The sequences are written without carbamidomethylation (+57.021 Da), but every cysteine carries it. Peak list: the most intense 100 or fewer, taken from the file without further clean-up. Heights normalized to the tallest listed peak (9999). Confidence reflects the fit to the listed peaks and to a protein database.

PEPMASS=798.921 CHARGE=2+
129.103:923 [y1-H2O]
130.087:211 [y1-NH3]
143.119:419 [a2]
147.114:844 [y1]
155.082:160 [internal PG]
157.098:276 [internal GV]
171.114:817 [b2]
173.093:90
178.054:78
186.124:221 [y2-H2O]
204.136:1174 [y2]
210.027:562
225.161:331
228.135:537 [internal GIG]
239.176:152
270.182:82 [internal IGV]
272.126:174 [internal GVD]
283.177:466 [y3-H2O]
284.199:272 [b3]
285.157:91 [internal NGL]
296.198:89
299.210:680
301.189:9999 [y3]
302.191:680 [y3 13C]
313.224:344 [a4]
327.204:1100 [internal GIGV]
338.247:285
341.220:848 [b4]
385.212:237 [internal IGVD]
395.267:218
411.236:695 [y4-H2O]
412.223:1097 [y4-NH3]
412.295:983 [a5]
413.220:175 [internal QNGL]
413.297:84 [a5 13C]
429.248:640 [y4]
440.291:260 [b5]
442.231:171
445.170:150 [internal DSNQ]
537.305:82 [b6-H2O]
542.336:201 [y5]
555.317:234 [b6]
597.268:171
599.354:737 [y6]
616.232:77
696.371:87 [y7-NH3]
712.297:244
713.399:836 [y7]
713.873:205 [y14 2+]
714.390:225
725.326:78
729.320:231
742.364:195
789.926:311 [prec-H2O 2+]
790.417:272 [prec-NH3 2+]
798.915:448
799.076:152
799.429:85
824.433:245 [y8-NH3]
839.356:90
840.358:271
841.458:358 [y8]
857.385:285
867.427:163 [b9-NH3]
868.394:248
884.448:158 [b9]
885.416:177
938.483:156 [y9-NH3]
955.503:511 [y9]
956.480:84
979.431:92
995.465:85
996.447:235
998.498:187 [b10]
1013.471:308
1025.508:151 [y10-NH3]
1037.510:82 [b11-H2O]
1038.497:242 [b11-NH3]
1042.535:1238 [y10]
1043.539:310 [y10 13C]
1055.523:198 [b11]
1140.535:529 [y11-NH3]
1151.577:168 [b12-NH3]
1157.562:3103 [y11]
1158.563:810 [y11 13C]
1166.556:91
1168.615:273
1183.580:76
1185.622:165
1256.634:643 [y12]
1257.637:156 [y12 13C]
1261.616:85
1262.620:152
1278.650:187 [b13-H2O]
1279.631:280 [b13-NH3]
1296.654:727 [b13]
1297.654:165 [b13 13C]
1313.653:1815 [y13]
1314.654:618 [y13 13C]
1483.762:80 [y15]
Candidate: LGIGVDSNQNGLQPGK
Assignment confidence: 99%
Mods: none | Chemical formula: C67H113N21O24 | Backbone bonds with an ion: 15 of 15

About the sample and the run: Digestion enzyme: trypsin. Tandem mass spectra were obtained on Q Exactive.